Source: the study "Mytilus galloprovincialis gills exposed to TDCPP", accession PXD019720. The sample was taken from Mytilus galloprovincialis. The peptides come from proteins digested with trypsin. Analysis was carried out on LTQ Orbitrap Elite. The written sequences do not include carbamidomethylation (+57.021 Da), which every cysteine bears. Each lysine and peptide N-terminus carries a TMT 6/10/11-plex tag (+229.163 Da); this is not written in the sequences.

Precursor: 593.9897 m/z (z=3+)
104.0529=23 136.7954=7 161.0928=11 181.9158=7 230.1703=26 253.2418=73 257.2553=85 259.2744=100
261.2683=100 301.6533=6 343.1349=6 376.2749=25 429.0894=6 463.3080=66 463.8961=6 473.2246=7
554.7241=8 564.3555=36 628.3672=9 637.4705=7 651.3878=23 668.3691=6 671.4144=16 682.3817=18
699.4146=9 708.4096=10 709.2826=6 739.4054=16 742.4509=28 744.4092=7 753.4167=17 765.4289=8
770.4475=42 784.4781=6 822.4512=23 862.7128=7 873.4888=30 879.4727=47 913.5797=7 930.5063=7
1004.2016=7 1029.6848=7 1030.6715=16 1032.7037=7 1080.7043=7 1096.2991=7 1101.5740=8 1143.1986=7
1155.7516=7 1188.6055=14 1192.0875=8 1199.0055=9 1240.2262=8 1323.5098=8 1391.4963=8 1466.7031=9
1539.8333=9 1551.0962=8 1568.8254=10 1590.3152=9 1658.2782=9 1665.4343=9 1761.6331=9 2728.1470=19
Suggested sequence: GR[Methyl]GGGAAMGGGGSTSK (confidence 80%)
Peak labels: 104.0529: imm M, 230.1703: tag ion, 376.2749: y1+, 463.3080: y2+, 564.3555: y3+, 628.3672: b5+, 651.3878: y4+, 671.4144: a6+, 682.3817: b6-NH3+, 699.4146: b6+, 708.4096: y5+, 742.4509: a7+, 753.4167: b7-NH3+, 765.4289: y6+, 770.4475: b7+, 822.4512: y7+, 879.4727: y8+